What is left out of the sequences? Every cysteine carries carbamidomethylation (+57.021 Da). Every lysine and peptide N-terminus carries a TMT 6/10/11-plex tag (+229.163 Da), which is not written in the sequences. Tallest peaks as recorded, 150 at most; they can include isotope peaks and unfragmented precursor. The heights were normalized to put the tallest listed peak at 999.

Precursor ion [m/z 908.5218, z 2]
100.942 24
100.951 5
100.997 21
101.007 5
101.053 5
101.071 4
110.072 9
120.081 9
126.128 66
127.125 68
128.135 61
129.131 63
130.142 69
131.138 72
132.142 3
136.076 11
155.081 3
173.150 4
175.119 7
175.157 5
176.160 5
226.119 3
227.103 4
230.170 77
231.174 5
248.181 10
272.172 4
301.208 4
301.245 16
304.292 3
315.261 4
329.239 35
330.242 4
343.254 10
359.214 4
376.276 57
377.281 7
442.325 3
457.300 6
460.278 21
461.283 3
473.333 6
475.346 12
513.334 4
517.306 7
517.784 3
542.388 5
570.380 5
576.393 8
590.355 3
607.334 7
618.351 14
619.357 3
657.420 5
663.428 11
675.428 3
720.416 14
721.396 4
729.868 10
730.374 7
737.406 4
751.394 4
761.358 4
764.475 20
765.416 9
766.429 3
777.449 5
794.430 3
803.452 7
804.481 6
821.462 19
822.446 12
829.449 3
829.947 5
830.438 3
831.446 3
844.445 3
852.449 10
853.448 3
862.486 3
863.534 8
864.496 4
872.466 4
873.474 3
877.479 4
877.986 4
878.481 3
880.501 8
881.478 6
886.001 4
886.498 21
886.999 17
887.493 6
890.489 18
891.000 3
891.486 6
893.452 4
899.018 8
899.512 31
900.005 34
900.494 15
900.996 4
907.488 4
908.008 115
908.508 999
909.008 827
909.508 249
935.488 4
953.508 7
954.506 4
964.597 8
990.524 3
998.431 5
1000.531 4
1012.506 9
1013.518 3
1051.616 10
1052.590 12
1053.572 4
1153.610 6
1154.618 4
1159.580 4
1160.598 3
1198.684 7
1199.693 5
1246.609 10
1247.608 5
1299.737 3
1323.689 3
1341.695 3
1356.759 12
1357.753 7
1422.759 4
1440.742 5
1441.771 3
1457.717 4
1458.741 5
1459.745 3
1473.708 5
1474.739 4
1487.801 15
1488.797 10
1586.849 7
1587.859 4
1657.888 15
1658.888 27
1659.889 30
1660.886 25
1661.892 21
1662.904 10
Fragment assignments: y1 (376.276), y2 (475.346), y3 (576.393), y4 (663.428), y5 (764.475), y6 (863.534), y7 (964.597), y8 (1051.616), y9 (1198.684), y10 (1299.737), y11 (1356.759), y12 (1487.801), b1 (329.239), b2 (460.278), b3 (517.306), b4 (618.351), b5 (765.416), b6 (852.449), b7 (953.508), b9 (1153.610), b11 (1341.695), b12 (1440.742), b7-H2O (935.488), b11-H2O (1323.689), b12-H2O (1422.759), a1 (301.245), a4 (590.355), precursor-H2O++ (899.512), imm(F) (120.081), whole tag (230.170), tag reporter (126.128), tag reporter (127.125), tag reporter (128.135), tag reporter (129.131), tag reporter (130.142), tag reporter (131.138), tag reporter isotope (132.142), whole tag isotope (231.174), b1 isotope (330.242), y1 isotope (377.281), b2 isotope (461.283), b4 isotope (619.357), b6 isotope (853.448), b7 isotope (954.506), b9 isotope (1154.618), y9 isotope (1199.693), y11 isotope (1357.753), y12 isotope (1488.797)
ID: VMGTFSTVTSTVK
Estimated probability: 99%
PTMs: only the fixed ones | Share of listed intensity explained: 23% | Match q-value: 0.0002 | From protein: Signal recognition particle receptor subunit alpha (Srpra, Q3KRC3) | Position in protein: 372-384 | Measured neutral mass: 1815.029 Da | Order not fixed by the main ion series: none

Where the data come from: The specimen is from Rattus norvegicus. Experimental condition: material: adenohypophysis; multiplexed conditions: negative control and GnRH (gonadorelin) treated. Cleavage enzyme: trypsin. MS/MS on Q Exactive HF, fragmentation by HCD.